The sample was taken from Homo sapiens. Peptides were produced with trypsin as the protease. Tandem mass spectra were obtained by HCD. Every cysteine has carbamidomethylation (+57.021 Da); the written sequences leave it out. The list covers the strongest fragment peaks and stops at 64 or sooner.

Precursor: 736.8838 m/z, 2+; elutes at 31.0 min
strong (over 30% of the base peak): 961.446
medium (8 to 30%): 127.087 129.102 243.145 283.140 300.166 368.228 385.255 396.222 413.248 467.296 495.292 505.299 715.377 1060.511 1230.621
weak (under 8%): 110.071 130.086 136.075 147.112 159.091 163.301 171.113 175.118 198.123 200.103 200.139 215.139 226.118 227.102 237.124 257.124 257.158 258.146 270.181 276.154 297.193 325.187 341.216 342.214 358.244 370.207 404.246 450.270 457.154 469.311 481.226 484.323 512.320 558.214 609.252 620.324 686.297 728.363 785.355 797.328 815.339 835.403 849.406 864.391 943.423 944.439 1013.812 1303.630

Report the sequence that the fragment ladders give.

Neutral mass 1471.753 Da (precursor m/z 736.8838, 2+).

The y ions, taken from the C-terminus, build up from water plus a proton (19.018):
y1 147.112: +128.094 = K
y2 276.154: +129.042 = E
y3 404.246: +128.092 = K
y4 505.299: +101.053 = T
y5 620.324: +115.025 = D
y7 864.391: +244.067 = a gap that fits D + E (order open)
y8 961.446: +97.055 = P
y9 1060.511: +99.065 = V
y11 1230.621: +170.110 = a gap that fits A + V, or G + L/I (order open)
MH+ - last y ion: 242.14 = a gap that fits E + L/I, or K + N (order open)

With a proton (1.007) as the starting point, the b ladder from the N-terminus reads:
b2 243.145: +242.138 = a gap that fits E + L/I, or K + N (order open)
b3 300.166: +57.021 = G
b4 413.248: +113.082 = L/I
b5 512.320: +99.072 = V

Combined: (242.138 Da)GLVP(244.067 Da)DTKEK. These steps give only the mass of each gap. L is written for L/I.

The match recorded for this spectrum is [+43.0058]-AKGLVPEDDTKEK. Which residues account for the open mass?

242.138: [+43.0058]-AK, 242.138 by calculation
244.067: ED, 244.070 by calculation
Peptide mass: 1471.752 Da (calculated).

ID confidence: firm, 99%
Interpreted peaks:
- 961.446: y8
- 243.145: b2
- 1230.621: y11
- 300.166: b3
- 1060.511: y9
- 413.248: b4
- 396.222: b4-17
- 129.102: y1-18
- 495.292: b5-17
- 283.140: b3-17
- 385.255: a4
- 505.299: y4
- 226.118: b2-17
- 686.297: internal PEDDTK
- 484.323: a5
- 728.363: parent-17^2+
- 481.226: y8^2+
- 171.113: internal GL
- 512.320: b5
- 147.112: y1
- 943.423: y8-18
- 457.154: internal PEDD
- 270.181: internal GLV
- 620.324: y5
- 864.391: y7
- 404.246: y3
- 276.154: y2
- 227.102: internal PE
- 258.146: y2-18
- 130.086: y1-17